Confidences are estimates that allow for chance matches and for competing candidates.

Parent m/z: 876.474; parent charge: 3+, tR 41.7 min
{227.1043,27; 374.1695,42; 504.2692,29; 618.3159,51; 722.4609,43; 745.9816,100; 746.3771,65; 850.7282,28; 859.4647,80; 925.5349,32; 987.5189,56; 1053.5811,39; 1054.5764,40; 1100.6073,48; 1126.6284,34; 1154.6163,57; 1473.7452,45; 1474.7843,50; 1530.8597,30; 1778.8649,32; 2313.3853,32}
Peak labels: 859.4647 -> y7 | 746.3771 -> y6 | 1154.6163 -> b10 | 987.5189 -> y8 | 618.3159 -> y5 | 1100.6073 -> y9 | 1473.7452 -> y12 | 722.4609 -> b6 | 374.1695 -> PEF internal | 1054.5764 -> b9 M+1 | 1053.5811 -> b9 | 1126.6284 -> a10 | 504.2692 -> y4 | 227.1043 -> PE internal
Possible peptides:
1) RLLPLEAMETPEFLQLQNEISR | 90%
Mods: none; Molecular formula: C116H191N31O36S; Explained intensity: 68%; Backbone bonds with an ion: 9 of 21; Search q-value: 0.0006; Protein: Rhoptry protein ROP5 (TGVEG_442220, V4Z6U8); Location: 514-535; Protein's organism: Toxoplasma gondii; Neutral mass: 2626.400 Da

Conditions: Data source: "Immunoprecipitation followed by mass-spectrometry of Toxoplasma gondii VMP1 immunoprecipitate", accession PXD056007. The sample is from Toxoplasma gondii RH. Conditions of this sample: strain: RH TIR1; material: tachyzoites grown in human foreskin fibroblasts; genotype: VMP1 auxin-inducible degron, HA-tagged; treatment: no auxin (IAA); time: 48 h post-infection; extract: anti-HA immunoprecipitate. Enzyme used for proteolysis: trypsin. Instrument: Q Exactive HF; fragmentation: HCD.